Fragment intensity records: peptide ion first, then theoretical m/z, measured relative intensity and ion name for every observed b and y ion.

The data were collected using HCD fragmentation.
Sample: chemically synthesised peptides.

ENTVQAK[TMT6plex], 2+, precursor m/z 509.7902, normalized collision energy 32
244.093 15 [b2]
345.140 21 [b3]
376.276 36 [y1]
447.313 65 [y2]
575.371 100 [y3]
674.440 21 [y4]
775.488 8 [y5]

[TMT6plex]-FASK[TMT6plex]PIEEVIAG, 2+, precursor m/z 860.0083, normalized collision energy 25
260.160 1 [y3]
377.239 2 [b1]
448.276 1 [b2]
551.855 2 [b6++]
616.376 7 [b7++]
680.897 22 [b8++]
730.432 67 [b9++]
786.974 100 [b10++]
822.492 67 [b11++]
827.451 2 [y8]
892.566 4 [b4]
1342.778 1 [y11]

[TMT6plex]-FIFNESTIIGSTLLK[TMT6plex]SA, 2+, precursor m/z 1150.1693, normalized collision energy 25
377.239 17 [b1]
490.323 24 [b2]
534.345 21 [y3]
637.391 17 [b3]
647.429 18 [y4]
751.434 11 [b4]
760.513 9 [y5]
861.561 6 [y6]
880.477 27 [b5]
948.593 10 [y7]
967.509 12 [b6]
1005.614 69 [y8]
1062.130 100 [b15++]
1068.556 17 [b7]
1105.646 52 [b16++]
1118.698 59 [y9]
1181.640 50 [b8]
1231.782 12 [y10]
1294.724 52 [b9]
1332.830 12 [y11]
1351.746 8 [b10]
1419.862 26 [y12]
1548.905 8 [y13]
1662.948 9 [y14]
1765.994 8 [b14]
1810.016 12 [y15]

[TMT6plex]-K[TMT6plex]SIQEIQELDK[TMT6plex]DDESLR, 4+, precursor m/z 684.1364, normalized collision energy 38
175.119 68 [y1]
288.203 9 [y2]
294.218 18 [b1++]
337.734 30 [b2++]
375.235 23 [y3]
394.276 27 [b3++]
458.305 36 [b4++]
504.278 49 [y4]
522.826 100 [b5++]
546.298 46 [y7++]
579.368 31 [b6++]
587.428 6 [b1]
603.812 5 [y8++]
619.305 28 [y5]
643.398 26 [b7++]
660.354 15 [y9++]
667.405 5 [b11+++]
674.460 4 [b2]
705.747 10 [b12+++]
707.919 21 [b8++]
724.875 9 [y10++]
734.332 7 [y6]
744.089 19 [b13+++]
764.461 3 [b9++]
787.104 8 [b14+++]
788.904 10 [y11++]
816.114 5 [b15+++]
821.974 9 [b10++]
845.446 10 [y12++]
853.809 9 [b16+++]
909.968 5 [y13++]
973.997 5 [y14++]
1000.603 2 [b11++]
1044.645 7 [b5]
1074.055 4 [y16++]
1091.589 3 [y7]
1157.729 2 [b6]

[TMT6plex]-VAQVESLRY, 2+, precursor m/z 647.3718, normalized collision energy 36
182.081 22 [y1]
329.239 41 [b1]
338.182 5 [y2]
400.276 24 [b2]
528.334 65 [b3]
538.298 41 [y4]
556.835 33 [b8++]
627.403 46 [b4]
667.341 9 [y5]
756.445 71 [b5]
766.409 24 [y6]
843.477 65 [b6]
894.468 21 [y7]
956.561 23 [b7]
965.505 100 [y8]

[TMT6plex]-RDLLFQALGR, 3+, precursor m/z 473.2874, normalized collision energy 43
175.119 34 [y1]
193.639 13 [b1++]
232.140 17 [y2]
251.153 100 [b2++]
307.695 19 [b3++]
345.224 18 [y3]
364.237 16 [b4++]
386.271 3 [b1]
416.262 41 [y4]
437.771 19 [b5++]
459.282 4 [y8++]
501.298 10 [b2]
501.800 41 [b6++]
537.319 10 [b7++]
544.320 23 [y5]
614.382 5 [b3]
622.372 2 [b9++]
691.389 20 [y6]
727.466 5 [b4]
804.473 4 [y7]
874.535 4 [b5]
917.557 4 [y8]
1002.593 2 [b6]
1032.584 2 [y9]

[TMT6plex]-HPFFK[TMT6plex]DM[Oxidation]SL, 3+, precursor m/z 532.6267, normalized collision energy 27
132.102 5 [y1]
184.118 2 [b1++]
219.134 19 [y2]
232.645 2 [b2++]
306.179 25 [b3++]
366.169 11 [y3]
367.229 100 [b1]
379.713 8 [b4++]
464.282 2 [b2]
481.196 6 [y4]
493.265 6 [y6++]
558.342 46 [b5++]
611.350 10 [b3]
615.326 66 [y8++]
689.373 22 [b7++]
732.889 5 [b8++]
758.419 1 [b4]
838.454 7 [y5]
985.523 12 [y6]

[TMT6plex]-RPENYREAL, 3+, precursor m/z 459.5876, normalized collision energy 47
132.102 72 [y1]
193.639 29 [b1++]
203.139 15 [y2]
242.166 4 [b2++]
306.687 60 [b3++]
363.708 100 [b4++]
386.271 23 [b1]
445.240 43 [b5++]
483.324 6 [b2]
488.283 15 [y4]
496.246 4 [y8++]
612.367 9 [b3]
651.346 20 [y5]
726.410 14 [b4]
765.389 19 [y6]
889.473 14 [b5]
894.432 10 [y7]
991.484 19 [y8]

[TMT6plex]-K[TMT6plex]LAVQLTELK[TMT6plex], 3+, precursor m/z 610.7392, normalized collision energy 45
294.218 34 [b1++]
350.760 51 [b2++]
376.276 45 [y1]
386.278 100 [b3++]
435.812 37 [b4++]
489.360 36 [y2]
499.842 54 [b5++]
556.384 9 [b6++]
587.428 28 [b1]
606.908 4 [b7++]
618.402 19 [y3]
671.429 1 [b8++]
700.512 19 [b2]
719.450 31 [y4]
771.549 28 [b3]
832.534 12 [y5]
870.618 14 [b4]
960.593 5 [y6]
998.676 12 [b5]
1059.661 3 [y7]
1111.760 2 [b6]
1130.698 2 [y8]
1212.808 1 [b7]
1243.782 1 [y9]